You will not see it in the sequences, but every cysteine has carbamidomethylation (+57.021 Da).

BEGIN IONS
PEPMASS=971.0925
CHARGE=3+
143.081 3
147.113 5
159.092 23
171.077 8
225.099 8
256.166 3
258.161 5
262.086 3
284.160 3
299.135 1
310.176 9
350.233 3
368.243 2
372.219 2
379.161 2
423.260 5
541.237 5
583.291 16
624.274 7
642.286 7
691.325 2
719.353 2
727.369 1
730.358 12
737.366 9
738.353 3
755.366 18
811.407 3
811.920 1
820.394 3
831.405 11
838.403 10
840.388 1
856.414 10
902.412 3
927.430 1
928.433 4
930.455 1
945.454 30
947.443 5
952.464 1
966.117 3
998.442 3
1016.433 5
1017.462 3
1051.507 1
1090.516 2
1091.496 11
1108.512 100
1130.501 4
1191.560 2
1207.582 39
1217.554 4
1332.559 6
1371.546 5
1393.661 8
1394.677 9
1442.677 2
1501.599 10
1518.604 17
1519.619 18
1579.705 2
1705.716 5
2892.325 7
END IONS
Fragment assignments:
y8 1108.512
y9 1207.582
y7 945.454
imm W 159.092
b7 755.366
b14 isotope 1519.619
b14 1518.604
y4 583.291
y5 730.358
y6 831.405
y8-NH3 1091.496
b8 856.414
b8-H2O 838.403
b14-NH3 1501.599
y2 310.176
b7-H2O 737.366
y10 1393.661
b2 225.099
b6 642.286
b6-H2O 624.274
b12 1332.559
b5 541.237
y3 423.260
y1 147.113
b13-H2O 1371.546
b10 1130.501
y7-NH3 928.433
internal TC 262.086
b9-H2O 998.442
internal YNT 379.161
y7-H2O 927.430
a7 727.369
Possible identities: {"SHSTQTLTCNSDGEWVYNTFCIYK": "very high"}
Mods: only the fixed ones | Elemental formula: C126H183N33O43S2 | Theoretical neutral mass: 2910.2589 Da | Mass error: -1.1 ppm | Explained intensity: 81% | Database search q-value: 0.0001 | Order taken from the database: S1-H2, S3-Q5, C9-N10, S11-D12, G13-E14

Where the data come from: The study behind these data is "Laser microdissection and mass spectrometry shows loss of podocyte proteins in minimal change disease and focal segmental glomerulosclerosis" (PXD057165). The origin of the sample is Homo sapiens. Conditions of this sample: material: kidney glomeruli (laser-microdissected, FFPE biopsy); clinical group: membranous nephropathy. The peptides come from proteins digested with trypsin. The mass spectrometer used for acquisition was Q Exactive.